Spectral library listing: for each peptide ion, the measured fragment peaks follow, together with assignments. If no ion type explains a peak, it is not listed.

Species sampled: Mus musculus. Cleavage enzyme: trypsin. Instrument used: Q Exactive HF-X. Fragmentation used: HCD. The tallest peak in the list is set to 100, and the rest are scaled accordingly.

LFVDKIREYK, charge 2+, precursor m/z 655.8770
102.056 5 Imm-E
120.081 62 Imm-F
129.102 100 y1-H2O
130.086 13 y1-NH3
136.076 23 Imm-Y
147.113 26 y1
233.165 90 a2
261.160 78 b2
310.176 23 y2
418.754 9 y6^2
475.257 10 b4
476.268 7 y7^2
516.796 8 y8-H2O^2
517.287 9 y8-NH3^2
525.801 42 y8^2
590.826 6 y9-NH3^2
595.315 14 y4
599.336 40 y9^2
646.872 11 precursor-H2O^2
647.368 17 precursor-NH3^2
708.401 21 y5
836.507 25 y6
934.493 8 y7-NH3
951.528 52 y7
1001.574 11 b8
1033.571 6 y8-NH3
1050.597 47 y8
ID confidence: 0.99